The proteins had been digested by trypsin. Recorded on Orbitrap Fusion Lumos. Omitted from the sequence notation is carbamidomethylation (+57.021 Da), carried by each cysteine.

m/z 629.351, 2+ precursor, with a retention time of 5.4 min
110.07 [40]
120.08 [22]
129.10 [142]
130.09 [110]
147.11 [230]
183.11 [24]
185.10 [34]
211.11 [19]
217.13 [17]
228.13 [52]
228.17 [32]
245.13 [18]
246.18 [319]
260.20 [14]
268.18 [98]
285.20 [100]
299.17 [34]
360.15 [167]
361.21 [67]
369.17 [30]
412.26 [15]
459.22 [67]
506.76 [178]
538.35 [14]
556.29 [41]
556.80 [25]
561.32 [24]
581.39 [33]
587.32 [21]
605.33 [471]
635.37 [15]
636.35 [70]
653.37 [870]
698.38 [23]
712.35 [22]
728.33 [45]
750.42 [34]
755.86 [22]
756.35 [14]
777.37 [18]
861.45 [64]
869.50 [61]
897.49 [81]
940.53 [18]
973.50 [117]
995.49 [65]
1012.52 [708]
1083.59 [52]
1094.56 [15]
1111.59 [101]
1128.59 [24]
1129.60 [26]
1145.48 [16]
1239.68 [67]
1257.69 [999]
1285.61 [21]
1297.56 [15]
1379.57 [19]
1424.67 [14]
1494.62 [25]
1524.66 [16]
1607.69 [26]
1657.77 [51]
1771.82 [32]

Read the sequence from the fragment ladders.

Given a precursor m/z of 629.351 and a charge of 2+, the neutral mass equals 1256.687 Da.

y series | from C-terminus | start H2O + H+ (19.018):
y1 147.11: +128.09 = K
y2 246.18: +99.07 = V
y3 361.21: +115.03 = D
y5 605.33: +244.12 = a gap that may be F + P, or L/I + M (this step gives no order)
y7 777.37: +172.04 = a gap that may be D + G (this step gives no order)
y9 973.50: +196.13 = a gap that may be P + V (this step gives no order)
y10 1129.60: +156.10 = R
From the last y ion up to MH+: 128.09 = K

The b-ion series, read from the N-terminus, with a start of 1.007 (one proton):
b2 285.20: +284.19 = a gap that may be K + R (this step gives no order)
b(n) 538.35: +253.15 = a gap that may be P + R (this step gives no order)
b(n) 653.37: +115.02 = D
b(n) 750.42: +97.05 = P
b(n) 897.49: +147.07 = F
b(n) 1012.52: +115.03 = D
b(n) 1111.59: +99.07 = V
What is left from the last b ion to MH+ less water: 128.09 = K

Between the cleavages of b 538.35 and y 777.37, by the precursor mass: 57.02 = G

These singly charged ions give only part of the sequence: KR{196.13}GDPFDVK.

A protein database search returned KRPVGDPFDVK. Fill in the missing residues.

196.13 Da is PV, whose residues add up to 196.121.
Calculated mass 1256.688 Da; observed 1256.687 Da.

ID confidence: 0.99
Peak assignments:
* 120.08 = imm. F
* 129.10 = y1-H2O
* 130.09 = y1-NH3
* 147.11 = y1
* 217.13 = int PF-CO
* 228.17 = y2-H2O
* 245.13 = int PF
* 246.18 = y2
* 268.18 = b2-NH3
* 285.20 = b2
* 360.15 = int DPF
* 361.21 = y3
* 369.17 = int PVGD
* 459.22 = int PFDV
* 506.76 = b9++
* 538.35 = b5
* 587.32 = y5-H2O
* 605.33 = y5
* 635.37 = b6-H2O
* 636.35 = b6-NH3
* 653.37 = b6
* 750.42 = b7
* 777.37 = y7
* 869.50 = a8
* 897.49 = b8
* 973.50 = y9
* 995.49 = b9-NH3
* 1012.52 = b9
* 1083.59 = a10
* 1094.56 = b10-NH3
* 1111.59 = b10
* 1129.60 = y10
* 1257.69 = p